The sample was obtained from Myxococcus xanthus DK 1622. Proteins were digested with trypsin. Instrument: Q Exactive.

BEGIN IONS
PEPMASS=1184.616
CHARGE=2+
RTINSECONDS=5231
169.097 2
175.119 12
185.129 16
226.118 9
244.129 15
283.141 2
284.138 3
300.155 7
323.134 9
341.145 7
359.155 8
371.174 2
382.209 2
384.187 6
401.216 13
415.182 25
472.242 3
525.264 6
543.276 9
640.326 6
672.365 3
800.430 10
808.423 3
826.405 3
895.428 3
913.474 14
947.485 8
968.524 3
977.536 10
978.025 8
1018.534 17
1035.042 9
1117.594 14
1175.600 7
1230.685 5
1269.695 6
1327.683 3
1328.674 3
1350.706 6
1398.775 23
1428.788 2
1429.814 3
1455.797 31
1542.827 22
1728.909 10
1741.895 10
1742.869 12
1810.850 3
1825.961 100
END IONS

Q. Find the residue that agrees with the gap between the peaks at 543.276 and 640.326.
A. Between the peaks lies a gap of 97.050, matching proline (P), for which the residue mass is 97.053.

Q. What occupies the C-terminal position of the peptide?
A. R, arginine.

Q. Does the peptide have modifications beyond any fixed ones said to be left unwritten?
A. None to report.

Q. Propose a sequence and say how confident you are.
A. ALDDKPWSGPALVAFGAGTLPER
Est. probability: 99%

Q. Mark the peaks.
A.
ion	m/z
int PA	169.10
y1	175.12
b2	185.13
int GPA	226.12
int DK	244.13
int PW	284.14
b3	300.16
int DDK	359.16
int PWS	371.17
y3-NH3	384.19
y3	401.22
b4	415.18
int LDDK	472.24
b5-H2O	525.26
b5	543.28
b6	640.33
y6	672.37
y8	800.43
b7	826.41
b8-H2O	895.43
y18(2+)	913.47
y9	947.49
y19-H2O(2+)	968.52
y19(2+)	977.54
y10	1018.53
y20(2+)	1035.04
y11	1117.59
precursor-H2O(2+)	1175.60
y12	1230.69
b13	1350.71
y14	1398.78
y15	1455.80
y16	1542.83
y17	1728.91
y18	1825.96